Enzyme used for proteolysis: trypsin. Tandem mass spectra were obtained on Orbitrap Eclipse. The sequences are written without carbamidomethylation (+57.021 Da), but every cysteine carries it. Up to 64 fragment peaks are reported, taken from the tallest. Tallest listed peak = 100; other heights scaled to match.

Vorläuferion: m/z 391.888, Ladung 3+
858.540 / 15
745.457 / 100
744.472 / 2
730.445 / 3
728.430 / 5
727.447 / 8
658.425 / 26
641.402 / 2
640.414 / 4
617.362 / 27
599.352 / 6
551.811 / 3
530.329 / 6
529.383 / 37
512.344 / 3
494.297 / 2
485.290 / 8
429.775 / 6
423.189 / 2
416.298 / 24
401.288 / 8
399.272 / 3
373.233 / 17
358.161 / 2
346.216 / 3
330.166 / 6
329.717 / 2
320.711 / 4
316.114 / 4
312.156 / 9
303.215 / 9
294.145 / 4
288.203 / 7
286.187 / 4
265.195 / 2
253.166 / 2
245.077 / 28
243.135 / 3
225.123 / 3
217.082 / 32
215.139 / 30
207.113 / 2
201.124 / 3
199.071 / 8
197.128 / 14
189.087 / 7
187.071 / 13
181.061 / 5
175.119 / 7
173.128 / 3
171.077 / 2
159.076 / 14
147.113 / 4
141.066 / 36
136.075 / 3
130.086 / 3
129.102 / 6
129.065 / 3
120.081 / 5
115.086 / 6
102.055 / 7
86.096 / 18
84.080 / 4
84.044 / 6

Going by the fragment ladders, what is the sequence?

Precursor m/z 391.888 at 3+ works out to 1172.642 Da neutral mass.

Beginning at water plus a proton (19.018), read the y ions from the C-terminus:
y1 147.113: +128.095 = K
y2 303.215: +156.102 = R
y3 416.298: +113.083 = L/I
y4 529.383: +113.085 = L/I
y5 658.425: +129.042 = tentatively E
y6 745.457: +87.032 = S
y7 858.540: +113.083 = L/I
From the end of the y ladder to the whole peptide (MH+): 315.11 = a gap (could be E + W, in either order)

With a proton (1.007) as the starting point, the b ladder from the N-terminus reads:
b? 187.071: +186.064 = a gap (could be W, or A + D, or E + G, in either order)
b? 316.114: +129.043 = E

Partial sequence: [gap 186.064]ELS[gap 129.042]LLRK. L = Leu or Ile.

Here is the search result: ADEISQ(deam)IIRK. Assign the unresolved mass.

The gap of 186.064 is AD, calculated 186.064.
The gap of 129.042 is Q(deam), calculated 129.043.
Total: 1172.640 Da calculated, 1172.642 Da from the precursor.

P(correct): 0.99
Marked peaks: 84.044 -> E-18 immonium | 84.080 -> K-17 immonium | 86.096 -> L/I immonium | 102.055 -> E immonium | 129.102 -> y_1-18 | 130.086 -> y_1-17 | 147.113 -> y_1 | 159.076 -> a_2 | 173.128 -> int IS-28 | 187.071 -> b_2 | 189.087 -> int SQ(deam)-28 | 199.071 -> int SQ(deam)-18 | 201.124 -> int IS | 215.139 -> int EI-28 | 217.082 -> int SQ(deam) | 225.123 -> int EI-18 | 243.135 -> int EI | 245.077 -> int DE | 265.195 -> y_4^2 | 286.187 -> y_2-17 | 303.215 -> y_2 | 312.156 -> int EIS-18 | 316.114 -> b_3 | 329.717 -> y_5^2 | 330.166 -> int EIS | 358.161 -> int DEI | 373.233 -> y_6^2 | 399.272 -> y_3-17 | 416.298 -> y_3 | 429.775 -> y_7^2 | 485.290 -> y_8-18^2 | 494.297 -> y_8^2 | 529.383 -> y_4 | 551.811 -> y_9^2 | 641.402 -> y_5-17 | 658.425 -> y_5 | 727.447 -> y_6-18 | 728.430 -> y_6-17 | 745.457 -> y_6 | 858.540 -> y_7